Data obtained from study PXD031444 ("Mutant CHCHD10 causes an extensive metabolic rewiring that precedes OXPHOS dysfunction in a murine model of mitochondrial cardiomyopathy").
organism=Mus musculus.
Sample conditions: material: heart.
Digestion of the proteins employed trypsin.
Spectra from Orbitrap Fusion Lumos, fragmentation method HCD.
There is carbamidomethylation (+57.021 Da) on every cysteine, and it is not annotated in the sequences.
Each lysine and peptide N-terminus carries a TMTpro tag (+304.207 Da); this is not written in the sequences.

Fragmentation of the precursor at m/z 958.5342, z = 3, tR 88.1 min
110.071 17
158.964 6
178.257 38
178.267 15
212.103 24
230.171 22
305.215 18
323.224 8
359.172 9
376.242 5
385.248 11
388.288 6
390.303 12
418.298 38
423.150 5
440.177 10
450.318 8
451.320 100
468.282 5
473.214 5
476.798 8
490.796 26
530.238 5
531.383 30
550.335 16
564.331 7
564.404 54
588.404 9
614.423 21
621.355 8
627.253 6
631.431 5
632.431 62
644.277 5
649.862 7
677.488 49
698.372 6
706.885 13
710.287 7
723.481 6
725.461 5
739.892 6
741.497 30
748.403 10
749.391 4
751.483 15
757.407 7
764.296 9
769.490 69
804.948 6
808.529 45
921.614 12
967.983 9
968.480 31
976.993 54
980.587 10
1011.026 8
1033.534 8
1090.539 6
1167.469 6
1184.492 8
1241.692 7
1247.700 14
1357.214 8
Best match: IITHPNFNGNTLD[Dehydrated]NDIMLIK (0.40); or IITHPNFNGNTLDND[Dehydrated]IMLIK (0.40); or IITHPNFNGNT[Dehydrated]LDNDIMLIK (0.05)
Identified fragments (top candidate):
- immonium H, 110.071
- int PN, 212.103
- tag ion, 305.215
- int PNF, 359.172
- b4-H2O^2, 376.242
- b4^2, 385.248
- a1, 390.303
- b1, 418.298
- int LD[Dehydrated]ND, 440.177
- y1, 451.320
- int PNFN, 473.214
- b6^2, 490.796
- int PNFNG, 530.238
- b2, 531.383
- b7^2, 564.331
- y2, 564.404
- b3-H2O, 614.423
- b8^2, 621.355
- b3, 632.431
- int PNFNGN, 644.277
- b9^2, 649.862
- y3, 677.488
- b10-NH3^2, 698.372
- b10^2, 706.885
- a4, 741.497
- b11-H2O^2, 748.403
- b4-H2O, 751.483
- b11^2, 757.407
- b4, 769.490
- b12-H2O^2, 804.948
- y4, 808.529
- y5, 921.614
- b15-H2O^2, 967.983
- b15-NH3^2, 968.480
- b15^2, 976.993
- b6, 980.587
- b16^2, 1033.534
- b17-NH3^2, 1090.539
- b8, 1241.692
- y8, 1247.700